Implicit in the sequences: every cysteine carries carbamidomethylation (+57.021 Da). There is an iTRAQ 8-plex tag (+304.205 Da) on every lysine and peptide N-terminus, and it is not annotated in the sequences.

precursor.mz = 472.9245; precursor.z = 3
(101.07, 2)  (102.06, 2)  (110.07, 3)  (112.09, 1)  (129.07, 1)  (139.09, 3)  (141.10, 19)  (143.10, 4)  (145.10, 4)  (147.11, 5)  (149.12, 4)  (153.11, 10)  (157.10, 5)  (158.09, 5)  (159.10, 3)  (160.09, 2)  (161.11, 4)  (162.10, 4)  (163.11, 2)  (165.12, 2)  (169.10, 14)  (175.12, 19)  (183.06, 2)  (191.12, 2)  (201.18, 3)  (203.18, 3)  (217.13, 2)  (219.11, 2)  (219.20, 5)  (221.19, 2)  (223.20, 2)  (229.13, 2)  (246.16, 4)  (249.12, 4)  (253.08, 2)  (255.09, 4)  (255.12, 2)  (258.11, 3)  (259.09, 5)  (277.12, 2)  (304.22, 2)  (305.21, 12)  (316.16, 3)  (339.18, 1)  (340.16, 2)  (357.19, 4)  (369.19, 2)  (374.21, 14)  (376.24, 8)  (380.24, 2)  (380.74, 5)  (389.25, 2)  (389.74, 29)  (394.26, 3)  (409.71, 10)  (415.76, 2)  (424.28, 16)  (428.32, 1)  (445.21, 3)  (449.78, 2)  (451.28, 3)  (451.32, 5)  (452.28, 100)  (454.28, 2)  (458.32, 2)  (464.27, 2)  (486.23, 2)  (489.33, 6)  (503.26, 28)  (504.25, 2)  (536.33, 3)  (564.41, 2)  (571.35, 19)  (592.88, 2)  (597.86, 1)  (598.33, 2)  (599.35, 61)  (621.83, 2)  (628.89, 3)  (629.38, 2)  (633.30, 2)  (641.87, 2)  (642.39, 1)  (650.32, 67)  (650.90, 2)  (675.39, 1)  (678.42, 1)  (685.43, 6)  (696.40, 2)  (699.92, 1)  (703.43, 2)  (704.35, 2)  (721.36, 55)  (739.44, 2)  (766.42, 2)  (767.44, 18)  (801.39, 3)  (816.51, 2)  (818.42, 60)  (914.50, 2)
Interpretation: FFPAFEQAR
Confidence in the match: 0.99
Other candidates: n/a
Chemical formula: C61[13C]7H97N16[15N]O16
Explained intensity: 73%
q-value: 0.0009
Protein: D-xylose 1-dehydrogenase (NADP(+), D-xylono-1,5-lactone-forming) (PHATRDRAFT_25422, B7FSY2)
Protein positions: 146-154
Organism: Phaeodactylum tricornutum
Precursor neutral mass: 1415.752 Da
Order taken from the database: none
Peaks accounted for: 175.12 = y1+, 246.16 = y2+, 374.21 = y3+, 503.26 = y4+, 650.32 = y5+, 721.36 = y6+, 818.42 = y7+, 409.71 = y7++, 452.28 = b1+, 599.35 = b2+, 696.40 = b3+, 767.44 = b4+, 914.50 = b5+, 158.09 = y1-NH3+, 229.13 = y2-NH3+, 357.19 = y3-NH3+, 486.23 = y4-NH3+, 633.30 = y5-NH3+, 801.39 = y7-NH3+, 424.28 = a1+, 571.35 = a2+, 739.44 = a4+, 141.10 = internal PA-CO, 169.10 = internal PA, 219.11 = internal AF, 249.12 = internal FE-CO, 258.11 = internal EQ, 277.12 = internal FE, 316.16 = internal FPA, 445.21 = internal PAFE, 101.07 = immonium Q, 102.06 = immonium E, 112.09 = immonium R-NH3, 305.21 = intact tag

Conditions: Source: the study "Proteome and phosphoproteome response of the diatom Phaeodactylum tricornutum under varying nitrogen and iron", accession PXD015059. Organism(s): Phaeodactylum tricornutum. Sample conditions: material: cells. Protease: trypsin. Spectra were acquired on LTQ Orbitrap Velos.